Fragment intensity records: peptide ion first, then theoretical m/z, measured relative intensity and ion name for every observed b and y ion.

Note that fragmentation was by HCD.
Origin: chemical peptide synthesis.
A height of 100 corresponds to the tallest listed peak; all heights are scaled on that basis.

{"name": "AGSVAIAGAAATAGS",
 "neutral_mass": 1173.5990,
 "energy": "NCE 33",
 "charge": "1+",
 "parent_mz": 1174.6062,
 "ions": [[129.07, 2.2, "b2+"], [163.07, 2.2, "y2+"], [216.10, 12.0, "b3+"], [234.11, 4.3, "y3+"], [315.17, 52.2, "b4+"], [335.16, 6.5, "y4+"], [386.20, 100.0, "b5+"], [406.19, 5.4, "y5+"], [477.23, 3.3, "y6+"], [499.29, 34.8, "b6+"], [548.27, 3.3, "y7+"], [570.32, 22.8, "b7+"], [627.35, 30.4, "b8+"], [676.33, 3.3, "y9+"], [698.38, 39.1, "b9+"], [769.42, 27.2, "b10+"], [840.46, 6.5, "b11+"], [941.51, 3.3, "b12+"]]}

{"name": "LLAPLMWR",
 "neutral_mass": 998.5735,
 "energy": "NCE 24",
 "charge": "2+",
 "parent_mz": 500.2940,
 "ions": [[175.12, 2.0, "y1+"], [227.18, 79.0, "b2+"], [298.21, 23.0, "b3+"], [351.69, 58.0, "y5++"], [361.20, 3.0, "y2+"], [387.21, 43.0, "y6++"], [492.24, 6.0, "y3+"], [605.32, 8.0, "y4+"], [702.38, 100.0, "y5+"], [773.41, 91.0, "y6+"], [886.50, 10.0, "y7+"]]}

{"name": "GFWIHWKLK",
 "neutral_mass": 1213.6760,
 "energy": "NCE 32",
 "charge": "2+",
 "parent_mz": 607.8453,
 "ions": [[147.11, 69.0, "y1+"], [205.10, 17.0, "b2+"], [260.20, 48.0, "y2+"], [356.22, 16.0, "y5++"], [388.29, 27.0, "y3+"], [391.18, 58.0, "b3+"], [412.76, 8.0, "y6++"], [504.26, 6.0, "b4+"], [505.80, 45.0, "y7++"], [574.37, 47.0, "y4+"], [579.33, 13.0, "y8++"], [641.32, 27.0, "b5+"], [711.43, 100.0, "y5+"], [824.51, 50.0, "y6+"], [827.40, 20.0, "b6+"], [955.49, 10.0, "b7+"], [1010.59, 32.0, "y7+"], [1068.58, 15.0, "b8+"]]}

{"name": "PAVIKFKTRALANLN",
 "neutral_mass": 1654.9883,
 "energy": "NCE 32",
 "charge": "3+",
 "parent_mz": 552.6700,
 "ions": [[133.06, 52.0, "y1+"], [169.10, 18.0, "b2+"], [246.14, 6.0, "y2+"], [268.17, 21.0, "b3+"], [381.25, 5.0, "b4+"], [392.76, 1.0, "b7++"], [509.34, 2.0, "b5+"], [544.31, 2.0, "y5+"], [556.85, 2.0, "b10++"], [613.39, 6.0, "b11++"], [648.91, 11.0, "b12++"], [656.41, 4.0, "b6+"], [705.93, 100.0, "b13++"], [744.46, 4.0, "y13++"], [762.47, 22.0, "b14++"], [779.98, 4.0, "y14++"], [872.49, 2.0, "y8+"]]}

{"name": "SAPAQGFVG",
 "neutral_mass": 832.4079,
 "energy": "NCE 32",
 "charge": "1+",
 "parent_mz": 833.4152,
 "ions": [[159.08, 11.0, "b2+"], [256.13, 22.0, "b3+"], [327.17, 20.0, "b4+"], [455.22, 19.0, "b5+"], [507.26, 19.0, "y5+"], [512.25, 27.0, "b6+"], [659.31, 14.0, "b7+"], [675.35, 100.0, "y7+"]]}

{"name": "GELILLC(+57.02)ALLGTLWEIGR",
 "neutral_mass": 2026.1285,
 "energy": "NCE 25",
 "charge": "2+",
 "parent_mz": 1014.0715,
 "ions": [[175.12, 4.0, "y1+"], [232.14, 29.0, "y2+"], [300.16, 22.0, "b3+"], [345.22, 10.0, "y3+"], [413.24, 21.0, "b4+"], [474.27, 18.0, "y4+"], [526.32, 26.0, "b5+"], [639.41, 16.0, "b6+"], [660.35, 24.0, "y5+"], [773.43, 13.0, "y6+"], [799.44, 9.0, "b7+"], [870.48, 23.0, "b8+"], [874.48, 24.0, "y7+"], [931.50, 100.0, "y8+"], [983.56, 40.0, "b9+"], [1044.58, 44.0, "y9+"], [1096.64, 20.0, "b10+"], [1153.66, 3.0, "b11+"], [1157.67, 25.0, "y10+"], [1228.70, 24.0, "y11+"], [1388.74, 53.0, "y12+"], [1501.82, 29.0, "y13+"], [1614.90, 15.0, "y14+"]]}

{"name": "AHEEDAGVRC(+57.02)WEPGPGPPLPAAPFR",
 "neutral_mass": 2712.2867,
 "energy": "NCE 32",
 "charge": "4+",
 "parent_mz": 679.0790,
 "ions": [[175.12, 6.0, "y1+"], [209.10, 26.0, "b2+"], [281.16, 1.0, "y5++"], [329.69, 33.0, "y6++"], [338.15, 10.0, "b3+"], [419.24, 9.0, "y3+"], [467.19, 3.0, "b4+"], [483.28, 35.0, "y9++"], [490.28, 10.0, "y4+"], [560.32, 4.0, "y11++"], [561.31, 14.0, "y5+"], [563.24, 3.0, "b10++"], [582.22, 6.0, "b5+"], [583.59, 3.0, "b16+++"], [615.94, 1.0, "b17+++"], [637.36, 3.0, "y13++"], [653.25, 4.0, "b6+"], [656.28, 5.0, "b11++"], [658.37, 100.0, "y6+"], [710.27, 3.0, "b7+"], [720.80, 25.0, "b12++"], [769.33, 2.0, "b13++"], [771.45, 7.0, "y7+"], [797.84, 19.0, "b14++"], [809.34, 3.0, "b8+"], [868.50, 38.0, "y8+"], [874.88, 34.0, "b16++"], [923.40, 2.0, "b17++"], [965.56, 10.0, "y9+"], [1022.58, 5.0, "y10+"], [1028.47, 1.0, "b19++"], [1311.55, 2.0, "b11+"], [1440.60, 9.0, "b12+"]]}

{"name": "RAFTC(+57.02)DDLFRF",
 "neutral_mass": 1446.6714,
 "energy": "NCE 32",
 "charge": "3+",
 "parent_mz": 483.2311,
 "ions": [[166.09, 77.0, "y1+"], [228.15, 19.0, "b2+"], [322.19, 39.0, "y2+"], [375.21, 45.0, "b3+"], [469.26, 100.0, "y3+"], [476.26, 55.0, "b4+"], [582.34, 57.0, "y4+"], [636.29, 23.0, "b5+"], [697.37, 47.0, "y5+"], [751.32, 18.0, "b6+"], [812.39, 35.0, "y6+"], [866.35, 48.0, "b7+"]]}

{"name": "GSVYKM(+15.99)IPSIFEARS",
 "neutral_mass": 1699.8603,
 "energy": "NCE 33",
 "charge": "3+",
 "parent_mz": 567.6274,
 "ions": [[106.05, 2.0, "y1+"], [145.06, 4.0, "b2+"], [244.13, 4.0, "b3+"], [262.15, 2.0, "y2+"], [305.15, 8.0, "y5++"], [333.19, 34.0, "y3+"], [341.67, 3.0, "b6++"], [361.70, 2.0, "y6++"], [407.19, 6.0, "b4+"], [446.73, 2.0, "b8++"], [453.74, 17.0, "y8++"], [462.23, 38.0, "y4+"], [490.25, 2.0, "b9++"], [535.29, 8.0, "b5+"], [609.30, 100.0, "y5+"], [647.84, 3.0, "y11++"], [682.32, 22.0, "b6+"], [720.37, 3.0, "b13++"], [722.38, 26.0, "y6+"], [729.38, 3.0, "y12++"], [795.41, 30.0, "b7+"], [809.42, 35.0, "y7+"], [906.47, 38.0, "y8+"], [979.49, 8.0, "b9+"], [1019.55, 2.0, "y9+"], [1092.58, 3.0, "b10+"], [1166.59, 1.0, "y10+"]]}

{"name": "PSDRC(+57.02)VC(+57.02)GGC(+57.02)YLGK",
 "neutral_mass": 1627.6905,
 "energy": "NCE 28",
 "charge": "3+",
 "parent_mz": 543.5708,
 "ions": [[147.11, 7.0, "y1+"], [185.09, 4.0, "b2+"], [204.13, 20.0, "y2+"], [300.12, 2.0, "b3+"], [308.63, 6.0, "b5++"], [317.22, 6.0, "y3+"], [358.16, 10.0, "b6++"], [438.18, 13.0, "b7++"], [457.70, 6.0, "y8++"], [466.69, 2.0, "b8++"], [480.28, 3.0, "y4+"], [495.20, 2.0, "b9++"], [575.22, 13.0, "b10++"], [616.25, 3.0, "b5+"], [640.31, 2.0, "y5+"], [656.75, 10.0, "b11++"], [665.30, 7.0, "y11++"], [697.33, 5.0, "y6+"], [713.29, 3.0, "b12++"], [715.32, 8.0, "b6+"], [722.81, 26.0, "y12++"], [741.80, 2.0, "b13++"], [754.36, 25.0, "y7+"], [766.33, 100.0, "y13++"], [914.39, 14.0, "y8+"], [989.39, 1.0, "b9+"], [1149.42, 1.0, "b10+"], [1312.49, 1.0, "b11+"]]}

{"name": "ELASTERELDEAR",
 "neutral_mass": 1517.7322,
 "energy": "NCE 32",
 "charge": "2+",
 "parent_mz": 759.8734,
 "ions": [[175.12, 41.0, "y1+"], [243.13, 17.0, "b2+"], [246.16, 97.0, "y2+"], [314.17, 4.0, "b3+"], [375.20, 100.0, "y3+"], [401.20, 1.0, "b4+"], [444.73, 19.0, "y7++"], [490.23, 8.0, "y4+"], [509.25, 2.0, "y8++"], [559.78, 2.0, "y9++"], [603.31, 13.0, "y5+"], [631.29, 1.0, "b6+"], [638.81, 3.0, "y11++"], [695.35, 26.0, "y12++"], [732.35, 11.0, "y6+"], [787.39, 5.0, "b7+"], [888.45, 3.0, "y7+"], [916.44, 5.0, "b8+"], [1029.52, 3.0, "b9+"], [1144.55, 57.0, "b10+"], [1273.59, 30.0, "b11+"], [1344.63, 8.0, "b12+"]]}

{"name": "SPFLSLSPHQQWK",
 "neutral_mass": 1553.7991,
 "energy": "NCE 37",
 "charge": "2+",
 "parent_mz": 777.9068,
 "ions": [[147.11, 21.0, "y1+"], [185.09, 73.0, "b2+"], [332.16, 100.0, "b3+"], [333.19, 16.0, "y2+"], [445.24, 26.0, "b4+"], [461.25, 7.0, "y3+"], [532.28, 13.0, "b5+"], [589.31, 24.0, "y4+"], [726.37, 34.0, "y5+"], [823.42, 82.0, "y6+"], [910.45, 33.0, "y7+"], [1023.54, 24.0, "y8+"], [1110.57, 50.0, "y9+"], [1223.65, 19.0, "y10+"], [1370.72, 7.0, "y11+"]]}

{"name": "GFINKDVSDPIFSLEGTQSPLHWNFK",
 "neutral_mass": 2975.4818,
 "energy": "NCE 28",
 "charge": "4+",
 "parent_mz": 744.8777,
 "ions": [[147.11, 16.1, "y1+"], [205.10, 14.3, "b2+"], [294.18, 17.9, "y2+"], [318.18, 8.9, "b3+"], [366.18, 3.6, "y5++"], [408.22, 19.6, "y3+"], [431.23, 3.6, "b8++"], [432.22, 5.4, "b4+"], [471.25, 8.9, "y7++"], [488.74, 14.3, "b9++"], [514.77, 5.4, "y8++"], [537.27, 44.7, "b10++"], [560.32, 3.6, "b5+"], [578.80, 3.6, "y9++"], [593.81, 7.1, "b11++"], [594.30, 39.3, "y4+"], [597.63, 3.6, "y15+++"], [629.32, 10.7, "y10++"], [657.83, 58.9, "y11++"], [667.34, 7.1, "b12++"], [667.68, 19.6, "y17+++"], [675.35, 17.9, "b6+"], [710.86, 3.6, "b13++"], [722.35, 67.9, "y12++"], [731.36, 23.2, "y5+"], [774.41, 23.2, "b7+"], [778.90, 44.7, "y13++"], [806.40, 1.8, "y21+++"], [822.41, 69.6, "y14++"], [831.92, 3.6, "b15++"], [844.45, 7.1, "y6+"], [860.43, 3.6, "b16++"], [861.45, 10.7, "b8+"], [887.11, 3.6, "y23+++"], [895.95, 100.0, "y15++"], [941.50, 41.1, "y7+"], [952.49, 8.9, "y16++"], [976.47, 89.3, "b9+"], [1001.02, 14.3, "y17++"], [1018.50, 3.6, "b19++"], [1028.53, 26.8, "y8+"], [1073.53, 7.1, "b10+"], [1156.59, 8.9, "y9+"], [1186.61, 28.6, "b11+"], [1257.64, 3.6, "y10+"], [1314.66, 10.7, "y11+"], [1443.70, 7.1, "y12+"]]}